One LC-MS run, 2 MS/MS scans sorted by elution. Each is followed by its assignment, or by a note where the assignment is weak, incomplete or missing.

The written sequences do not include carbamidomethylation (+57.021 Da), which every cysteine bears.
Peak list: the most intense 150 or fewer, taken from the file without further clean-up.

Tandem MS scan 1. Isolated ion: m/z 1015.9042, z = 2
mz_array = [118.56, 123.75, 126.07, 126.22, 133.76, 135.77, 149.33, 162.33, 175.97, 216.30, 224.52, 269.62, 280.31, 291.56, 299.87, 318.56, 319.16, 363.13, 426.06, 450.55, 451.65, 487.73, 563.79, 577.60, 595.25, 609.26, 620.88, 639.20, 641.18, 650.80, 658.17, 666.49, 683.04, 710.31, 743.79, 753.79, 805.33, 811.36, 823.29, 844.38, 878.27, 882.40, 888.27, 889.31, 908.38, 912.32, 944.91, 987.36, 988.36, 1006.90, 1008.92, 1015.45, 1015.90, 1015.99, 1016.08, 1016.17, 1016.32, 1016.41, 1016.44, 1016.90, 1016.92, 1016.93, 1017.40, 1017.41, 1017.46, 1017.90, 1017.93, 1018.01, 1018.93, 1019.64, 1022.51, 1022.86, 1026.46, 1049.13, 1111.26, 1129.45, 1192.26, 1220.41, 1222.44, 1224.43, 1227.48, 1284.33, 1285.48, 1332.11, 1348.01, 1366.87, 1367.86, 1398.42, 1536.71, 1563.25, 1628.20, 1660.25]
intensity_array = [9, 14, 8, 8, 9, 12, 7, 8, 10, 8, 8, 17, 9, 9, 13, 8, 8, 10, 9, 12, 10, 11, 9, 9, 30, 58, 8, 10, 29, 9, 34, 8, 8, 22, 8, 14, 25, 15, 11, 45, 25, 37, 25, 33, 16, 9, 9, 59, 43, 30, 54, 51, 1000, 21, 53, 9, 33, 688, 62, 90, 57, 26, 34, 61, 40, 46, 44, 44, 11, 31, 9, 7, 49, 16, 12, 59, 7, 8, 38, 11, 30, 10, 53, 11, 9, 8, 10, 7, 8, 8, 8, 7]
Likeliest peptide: no confident match

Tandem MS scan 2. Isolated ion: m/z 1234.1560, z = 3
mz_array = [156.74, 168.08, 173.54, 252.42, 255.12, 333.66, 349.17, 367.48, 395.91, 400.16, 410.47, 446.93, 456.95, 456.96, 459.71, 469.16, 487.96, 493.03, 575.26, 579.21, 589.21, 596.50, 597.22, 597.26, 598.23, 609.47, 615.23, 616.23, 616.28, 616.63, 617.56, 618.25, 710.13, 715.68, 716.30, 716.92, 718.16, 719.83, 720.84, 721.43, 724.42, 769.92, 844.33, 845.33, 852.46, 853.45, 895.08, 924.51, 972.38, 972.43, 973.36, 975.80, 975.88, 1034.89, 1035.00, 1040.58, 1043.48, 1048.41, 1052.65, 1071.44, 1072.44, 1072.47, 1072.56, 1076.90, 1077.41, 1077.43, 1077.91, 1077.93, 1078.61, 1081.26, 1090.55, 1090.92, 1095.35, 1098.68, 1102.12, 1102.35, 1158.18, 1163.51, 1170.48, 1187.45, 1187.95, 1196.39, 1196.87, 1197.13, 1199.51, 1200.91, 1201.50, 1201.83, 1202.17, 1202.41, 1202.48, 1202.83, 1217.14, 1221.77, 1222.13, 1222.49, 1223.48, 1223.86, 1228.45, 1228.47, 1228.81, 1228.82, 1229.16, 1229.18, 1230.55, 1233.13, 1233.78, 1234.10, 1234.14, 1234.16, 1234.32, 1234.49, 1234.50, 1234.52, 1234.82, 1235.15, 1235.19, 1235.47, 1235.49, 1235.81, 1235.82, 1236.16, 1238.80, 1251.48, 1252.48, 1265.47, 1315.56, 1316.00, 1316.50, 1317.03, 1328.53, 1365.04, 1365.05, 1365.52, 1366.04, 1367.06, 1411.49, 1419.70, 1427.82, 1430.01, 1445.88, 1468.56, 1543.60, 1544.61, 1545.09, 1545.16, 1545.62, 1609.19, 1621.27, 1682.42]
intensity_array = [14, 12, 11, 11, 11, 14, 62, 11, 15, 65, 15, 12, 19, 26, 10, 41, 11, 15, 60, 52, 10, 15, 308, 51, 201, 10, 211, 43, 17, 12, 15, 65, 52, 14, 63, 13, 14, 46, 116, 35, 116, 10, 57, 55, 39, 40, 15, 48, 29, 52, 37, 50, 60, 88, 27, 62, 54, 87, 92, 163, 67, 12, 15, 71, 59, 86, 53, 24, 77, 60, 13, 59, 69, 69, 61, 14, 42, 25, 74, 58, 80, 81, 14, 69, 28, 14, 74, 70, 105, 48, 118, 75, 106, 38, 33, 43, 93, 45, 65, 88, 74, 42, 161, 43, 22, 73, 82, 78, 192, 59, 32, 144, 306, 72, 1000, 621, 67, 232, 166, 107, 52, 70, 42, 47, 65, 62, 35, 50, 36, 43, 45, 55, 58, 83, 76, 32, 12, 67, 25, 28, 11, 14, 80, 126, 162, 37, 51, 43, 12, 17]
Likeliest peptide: [Gln->pyro-Glu]-QGSGSSQPMEVQEGY[Phospho]GFGSGDDPY[Phospho]SSAEPHVSGVK, doubtful or [Gln->pyro-Glu]-QGSGSSQPMEVQEGYGFGSGDDPY[Phospho]SS[Phospho]AEPHVSGVK, doubtful or [Gln->pyro-Glu]-QGSGSSQPMEVQEGYGFGSGDDPY[Phospho]S[Phospho]SAEPHVSGVK, doubtful or [Gln->pyro-Glu]-QGSGSSQPMEVQEGYGFGS[Phospho]GDDPY[Phospho]SSAEPHVSGVK, doubtful
These differ only in where the modification sits.
Peaks accounted for, assuming the first: 469.16: b6-H2O; 597.22: b7-H2O; 598.23: b7-H2O isotope; 615.23: b7; 616.23: b7 isotope; 852.46: y8; 972.38: b10; 1071.44: b11; 1072.44: b11 isotope; 1197.13: y34+++; 1199.51: b12; 1201.50: precursor-H3PO4+++; 1201.83: precursor-H3PO4+++ isotope; 1202.17: precursor-H3PO4+++ 2nd isotope; 1228.47: precursor-NH3+++; 1228.81: precursor-NH3+++ isotope; 1234.14: precursor+++; 1251.48: y23++; 1328.53: b13; 1365.04: y25++; 1543.60: y28++

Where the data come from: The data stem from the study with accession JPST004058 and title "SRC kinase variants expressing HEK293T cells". The biological source of the sample is Homo sapiens. Recorded for this sample: strain: HEK293T; material: cell lysate; extract: TiO2 phosphopeptide enrichment. Cleaved with trypsin.